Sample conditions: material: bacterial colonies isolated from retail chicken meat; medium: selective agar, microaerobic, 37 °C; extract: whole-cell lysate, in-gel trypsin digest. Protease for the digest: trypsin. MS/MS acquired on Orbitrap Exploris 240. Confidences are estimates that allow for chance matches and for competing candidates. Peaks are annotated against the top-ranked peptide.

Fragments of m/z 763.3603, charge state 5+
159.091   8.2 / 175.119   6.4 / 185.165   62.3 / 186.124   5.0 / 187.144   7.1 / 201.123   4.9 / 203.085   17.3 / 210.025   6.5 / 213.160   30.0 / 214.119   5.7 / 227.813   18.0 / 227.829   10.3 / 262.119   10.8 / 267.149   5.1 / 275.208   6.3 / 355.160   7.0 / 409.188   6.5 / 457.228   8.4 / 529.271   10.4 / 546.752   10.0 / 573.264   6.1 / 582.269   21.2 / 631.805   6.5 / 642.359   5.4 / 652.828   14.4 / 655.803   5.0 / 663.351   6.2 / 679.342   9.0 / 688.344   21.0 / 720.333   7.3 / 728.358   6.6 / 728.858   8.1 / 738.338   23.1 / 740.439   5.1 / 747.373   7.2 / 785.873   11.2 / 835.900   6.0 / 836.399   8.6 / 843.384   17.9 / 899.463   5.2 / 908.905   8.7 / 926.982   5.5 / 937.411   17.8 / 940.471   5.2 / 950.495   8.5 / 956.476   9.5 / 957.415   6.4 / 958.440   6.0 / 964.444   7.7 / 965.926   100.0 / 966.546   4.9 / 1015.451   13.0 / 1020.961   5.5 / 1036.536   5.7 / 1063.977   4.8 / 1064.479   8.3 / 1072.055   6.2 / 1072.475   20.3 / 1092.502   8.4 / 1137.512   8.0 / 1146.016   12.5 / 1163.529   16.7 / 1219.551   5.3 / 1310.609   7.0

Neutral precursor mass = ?
First m/z − 1.00728, then × 5: 3811.765 Da.

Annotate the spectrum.
mz,ion
275.208,y2 +KK
663.351,y5 +EMQ
728.358,y11^2+
785.873,y12^2+ +D
843.384,y13^2+ +D
908.905,y14^2+ +M
937.411,y15^2+ +G
965.926,y16^2+ +G
1015.451,y17^2+ +V
1072.475,y18^2+ +N
1146.016,y19^2+ +F
1219.551,y20^2+ +F
213.160,b2 +IV
950.495,b9
652.828,b12^2+ +PEQ
688.344,b13^2+ +A
1137.512,b30^3+
957.415,y16-NH3^2+
1063.977,y18-NH3^2+
679.342,b13-H2O^2+
185.165,a2
186.124,NV-CO internal
214.119,NV internal
262.119,FN internal
355.160,PEQ internal
409.188,FFN internal
573.264,PEQAF internal
720.333,PEQAFF internal
728.858,y11^2+ iso1
1064.479,y18-NH3^2+ iso1

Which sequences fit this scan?
IVSGEVDHIPEQAFFNVGGMDDVMRNYEEMQKK
Est. probability: 0.99

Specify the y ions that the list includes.
y2, y5, y11, y12, y13, y14, y15, y16, y17, y18, y19 and y20.

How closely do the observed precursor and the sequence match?
Computed m/z 763.3602, giving +0.2 ppm error.

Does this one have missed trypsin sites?
It contains 2, located after R25 and K32.

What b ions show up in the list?
b2, b9, b12, b13 and b30.